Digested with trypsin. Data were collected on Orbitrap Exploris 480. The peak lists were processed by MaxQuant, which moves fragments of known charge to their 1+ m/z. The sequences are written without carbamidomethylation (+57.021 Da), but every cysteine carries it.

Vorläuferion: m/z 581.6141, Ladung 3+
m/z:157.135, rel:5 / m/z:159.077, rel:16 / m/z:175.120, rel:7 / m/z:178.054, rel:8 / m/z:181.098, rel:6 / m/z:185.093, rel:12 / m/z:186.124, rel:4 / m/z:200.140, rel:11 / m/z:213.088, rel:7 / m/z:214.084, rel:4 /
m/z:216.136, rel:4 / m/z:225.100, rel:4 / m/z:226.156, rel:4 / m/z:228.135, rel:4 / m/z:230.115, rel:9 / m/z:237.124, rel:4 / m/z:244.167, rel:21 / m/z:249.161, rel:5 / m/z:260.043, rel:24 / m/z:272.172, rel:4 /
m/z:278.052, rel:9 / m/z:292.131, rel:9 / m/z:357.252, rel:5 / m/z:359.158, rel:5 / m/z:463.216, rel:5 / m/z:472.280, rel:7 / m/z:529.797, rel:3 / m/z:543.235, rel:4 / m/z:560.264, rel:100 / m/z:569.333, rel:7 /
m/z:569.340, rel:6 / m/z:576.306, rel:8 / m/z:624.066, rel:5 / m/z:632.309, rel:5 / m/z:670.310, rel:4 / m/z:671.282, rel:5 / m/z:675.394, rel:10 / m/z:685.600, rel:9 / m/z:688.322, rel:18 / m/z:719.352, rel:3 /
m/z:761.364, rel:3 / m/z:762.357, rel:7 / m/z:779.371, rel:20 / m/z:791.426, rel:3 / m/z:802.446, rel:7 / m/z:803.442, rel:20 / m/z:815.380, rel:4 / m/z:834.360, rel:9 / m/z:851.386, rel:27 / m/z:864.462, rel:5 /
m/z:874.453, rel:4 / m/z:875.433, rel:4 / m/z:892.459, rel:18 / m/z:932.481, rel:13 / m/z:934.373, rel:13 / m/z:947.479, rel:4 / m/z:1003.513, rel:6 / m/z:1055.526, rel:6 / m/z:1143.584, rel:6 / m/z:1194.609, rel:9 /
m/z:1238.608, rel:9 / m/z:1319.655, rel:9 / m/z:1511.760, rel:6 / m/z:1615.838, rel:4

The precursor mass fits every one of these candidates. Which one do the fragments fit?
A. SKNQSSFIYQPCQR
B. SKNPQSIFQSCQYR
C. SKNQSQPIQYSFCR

Choice A (SKNQSSFIYQPCQR). The counts of b and y ions that match are 10 for A, 2 for B and 2 for C.

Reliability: 99%
Assignments: y1 = 175.120 | b2 = 216.136 | y3 = 463.216 | y4-17 = 543.235 | y4 = 560.264 | b6 = 632.309 | y5 = 688.322 | b7-18 = 761.364 | b7-17 = 762.357 | b7 = 779.371 | y6-17 = 834.360 | y6 = 851.386 | a8 = 864.462 | b8-18 = 874.453 | b8-17 = 875.433 | b8 = 892.459 | b9 = 1055.526